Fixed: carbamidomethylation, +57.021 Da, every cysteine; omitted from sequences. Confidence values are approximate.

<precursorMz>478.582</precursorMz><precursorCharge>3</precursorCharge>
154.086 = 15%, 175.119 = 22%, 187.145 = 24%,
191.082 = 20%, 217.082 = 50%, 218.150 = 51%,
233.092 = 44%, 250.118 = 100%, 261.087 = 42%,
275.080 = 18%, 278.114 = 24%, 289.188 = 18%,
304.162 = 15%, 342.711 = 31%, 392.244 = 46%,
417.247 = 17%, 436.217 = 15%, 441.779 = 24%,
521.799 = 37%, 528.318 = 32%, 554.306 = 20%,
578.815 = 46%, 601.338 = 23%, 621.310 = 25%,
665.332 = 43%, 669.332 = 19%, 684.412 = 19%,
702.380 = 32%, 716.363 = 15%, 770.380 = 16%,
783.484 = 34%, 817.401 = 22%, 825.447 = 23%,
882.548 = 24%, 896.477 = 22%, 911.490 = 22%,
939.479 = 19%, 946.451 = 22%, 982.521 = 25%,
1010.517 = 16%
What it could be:
1. NYNCVVRPAAAAK (confidence 99%)
Modifications: only the fixed ones
Molecular formula: C61H100N20O18S
Theoretical neutral mass: 1432.7245 Da
Bonds covered: 8 of 12
Protein match: Fetuin B (fetub, A0A1S3KK24)
Measured neutral mass: 1432.724 Da
Order not fixed by the main ion series: N1-Y2, P8-A10, A12-K13
Fragment matches:
- 218.150: y2+
- 289.188: y3+
- 528.318: y6+
- 684.412: y7+
- 342.711: y7++
- 783.484: y8+
- 392.244: y8++
- 882.548: y9+
- 441.779: y9++
- 521.799: y10++
- 578.815: y11++
- 278.114: b2+
- 261.087: b2-NH3+
- 250.118: a2+
- 275.080: internal-NC

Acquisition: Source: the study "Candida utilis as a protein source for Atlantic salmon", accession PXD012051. Sample origin: Salmo salar. Atlantic salmon were fed a fishmeal control diet or diets with soybean meal and/or Candida utilis yeast to study distal intestine responses and plasma proteome changes. Plasma from four fish per diet (fishmeal, soybean meal, soybean meal plus 200 g/kg C. utilis, fishmeal plus 200 g/kg C. utilis) was sampled after 30 days of feeding and analysed by label-free proteomics. Sample conditions: material: blood plasma. Proteins were digested with trypsin. Which instrument? Q Exactive.